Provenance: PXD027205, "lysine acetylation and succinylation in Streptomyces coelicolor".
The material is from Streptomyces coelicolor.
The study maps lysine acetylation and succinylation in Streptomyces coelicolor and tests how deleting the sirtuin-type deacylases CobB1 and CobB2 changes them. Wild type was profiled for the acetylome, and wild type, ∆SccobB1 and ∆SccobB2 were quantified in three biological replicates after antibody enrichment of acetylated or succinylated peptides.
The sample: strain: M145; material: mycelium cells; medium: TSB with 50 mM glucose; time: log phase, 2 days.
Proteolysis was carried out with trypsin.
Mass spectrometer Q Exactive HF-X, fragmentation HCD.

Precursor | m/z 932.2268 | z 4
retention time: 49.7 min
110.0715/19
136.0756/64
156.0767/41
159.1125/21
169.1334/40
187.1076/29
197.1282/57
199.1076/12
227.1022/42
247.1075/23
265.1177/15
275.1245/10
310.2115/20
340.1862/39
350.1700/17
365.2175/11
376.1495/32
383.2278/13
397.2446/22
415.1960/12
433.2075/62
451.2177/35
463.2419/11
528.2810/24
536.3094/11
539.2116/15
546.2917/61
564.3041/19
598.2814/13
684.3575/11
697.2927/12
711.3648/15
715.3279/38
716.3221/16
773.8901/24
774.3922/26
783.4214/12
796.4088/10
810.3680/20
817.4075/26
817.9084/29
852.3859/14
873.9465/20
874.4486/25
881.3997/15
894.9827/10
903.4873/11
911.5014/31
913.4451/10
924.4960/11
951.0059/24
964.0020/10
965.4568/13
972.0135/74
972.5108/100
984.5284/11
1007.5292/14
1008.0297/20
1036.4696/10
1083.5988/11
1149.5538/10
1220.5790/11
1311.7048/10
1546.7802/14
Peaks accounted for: [(156.0767, "y1 +H"), (463.2419, "y3 +K(ac)H"), (715.3279, "y5 +HD"), (852.3859, "y6 +H"), (965.4568, "y7 +L"), (1546.7802, "y12"), (773.8901, "y12++"), (817.4075, "y13++ +S"), (873.9465, "y14++ +I"), (972.0135, "y16++ +PV"), (1007.5292, "y17++ +A"), (187.1076, "b2 +SV"), (350.1700, "b3 +Y"), (451.2177, "b4 +T"), (564.3041, "b5 +L"), (903.4873, "b8 +PEL"), (275.1245, "y2-H2O"), (433.2075, "b4-H2O"), (546.2917, "b5-H2O"), (159.1125, "a2"), (536.3094, "a5"), (169.1334, "int PV-CO"), (197.1282, "int PV"), (199.1076, "int PE-CO"), (227.1022, "int PE"), (247.1075, "int YT-H2O"), (265.1177, "int YT"), (310.2115, "int PVI"), (340.1862, "int LPE"), (376.1495, "int PYD"), (397.2446, "int PVIS"), (539.2116, "int PYDY"), (110.0715, "Imm-H"), (136.0756, "Imm-Y"), (774.3922, "y12++ M+1"), (817.9084, "y13++ M+1"), (874.4486, "y14++ M+1"), (972.5108, "y16++ M+1"), (1008.0297, "y17++ M+1")]
What it could be: {"SVYTLPELPYDYSALAPVISPEIIELHHDK(ac)HH": "90%"}
Modifications: acetylation on K30
Elemental formula: C173H257N41O51
Monoisotopic mass: 3724.8777 Da
Backbone bonds with an ion: 15 of 31
Source protein: Superoxide dismutase [Fe-Zn] 1 (sodF1, O51917)
Protein positions: 2-33
Organism: Streptomyces coelicolor
Neutral mass: 3724.878 Da